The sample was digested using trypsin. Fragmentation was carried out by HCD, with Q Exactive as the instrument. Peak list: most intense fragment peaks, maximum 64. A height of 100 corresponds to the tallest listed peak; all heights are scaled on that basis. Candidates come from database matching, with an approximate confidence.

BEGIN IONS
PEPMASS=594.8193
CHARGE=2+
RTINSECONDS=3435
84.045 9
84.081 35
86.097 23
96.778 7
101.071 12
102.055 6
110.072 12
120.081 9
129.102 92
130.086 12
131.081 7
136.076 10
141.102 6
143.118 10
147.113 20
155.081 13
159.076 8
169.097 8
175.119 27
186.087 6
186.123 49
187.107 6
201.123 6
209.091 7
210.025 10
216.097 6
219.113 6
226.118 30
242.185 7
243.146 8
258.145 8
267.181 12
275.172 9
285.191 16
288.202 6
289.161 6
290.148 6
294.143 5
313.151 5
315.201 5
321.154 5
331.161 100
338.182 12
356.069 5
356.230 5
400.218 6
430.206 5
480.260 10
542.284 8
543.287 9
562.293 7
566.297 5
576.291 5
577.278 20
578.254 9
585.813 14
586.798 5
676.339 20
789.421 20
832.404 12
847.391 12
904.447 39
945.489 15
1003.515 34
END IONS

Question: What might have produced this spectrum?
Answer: GKVDLNNSSVR
Posterior probability: 0.99

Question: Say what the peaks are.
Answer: 186.12 [b2], 904.45 [y8], 84.08 [immonium K-17], 1003.52 [y9], 175.12 [y1], 86.10 [immonium L/I], 789.42 [y7], 676.34 [y6], 285.19 [b3], 585.81 [precursor-18^2], 267.18 [b3-18], 169.10 [b2-17], 562.29 [y5], 400.22 [b4]

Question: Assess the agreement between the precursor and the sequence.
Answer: Compared with the calculated m/z (594.8202), the error amounts to -1.5 ppm.

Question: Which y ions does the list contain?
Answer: y1, y5, y6, y7, y8 and y9.

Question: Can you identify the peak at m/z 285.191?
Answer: The ion b3 accounts for m/z 285.191: the first 3 residues (GKV), charge 1+.